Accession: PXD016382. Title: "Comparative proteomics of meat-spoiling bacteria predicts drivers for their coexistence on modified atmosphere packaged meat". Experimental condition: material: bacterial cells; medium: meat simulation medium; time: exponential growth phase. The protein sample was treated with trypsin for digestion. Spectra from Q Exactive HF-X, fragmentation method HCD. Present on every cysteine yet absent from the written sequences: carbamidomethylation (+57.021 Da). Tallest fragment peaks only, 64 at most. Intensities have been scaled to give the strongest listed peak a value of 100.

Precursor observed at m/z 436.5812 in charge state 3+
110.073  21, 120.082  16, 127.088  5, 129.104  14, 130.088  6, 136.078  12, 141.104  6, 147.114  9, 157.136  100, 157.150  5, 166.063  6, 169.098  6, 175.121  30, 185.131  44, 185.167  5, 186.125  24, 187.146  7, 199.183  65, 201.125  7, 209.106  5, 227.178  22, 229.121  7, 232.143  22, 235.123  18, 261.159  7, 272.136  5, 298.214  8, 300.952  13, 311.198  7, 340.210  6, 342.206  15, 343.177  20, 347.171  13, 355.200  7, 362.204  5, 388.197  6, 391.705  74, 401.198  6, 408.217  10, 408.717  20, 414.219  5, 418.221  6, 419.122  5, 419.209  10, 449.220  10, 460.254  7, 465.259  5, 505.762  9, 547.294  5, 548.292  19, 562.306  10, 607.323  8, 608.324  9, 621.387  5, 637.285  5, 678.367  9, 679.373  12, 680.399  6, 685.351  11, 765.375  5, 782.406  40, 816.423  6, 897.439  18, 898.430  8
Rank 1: ALLIDPHWTNK, secure
Modified residues: none
Molecular formula: C61H94N16O16
Protein match: NADH-dependent flavin oxidoreductase (RAK27_14185, A0AAW9K213)
Residues: 317-327
Residues the ladder does not order: A1-L2
Peak identities: 110.07 [imm. H], 129.10 [y1-18], 130.09 [y1-17], 147.11 [y1], 157.14 [a2], 185.13 [b2], 199.18 [LL-28 internal], 201.13 [ID-28 internal], 227.18 [LL internal], 229.12 [ID internal], 235.12 [PH internal], 261.16 [y2], 298.21 [b3], 342.21 [LID internal], 343.18 [y5^2+], 362.20 [y3], 391.71 [y6^2+], 449.22 [y7^2+], 505.76 [y8^2+], 548.29 [y4], 562.31 [y9^2+], 685.35 [y5], 765.38 [y6-17], 782.41 [y6], 897.44 [y7]
Likely also present: NVYIHAFLDGR, charge 3, m/z 435.57; its peaks: 175.12 [y1], 232.14 [y2], 347.17 [y3], 460.25 [y4], 607.32 [y5], 678.37 [y6]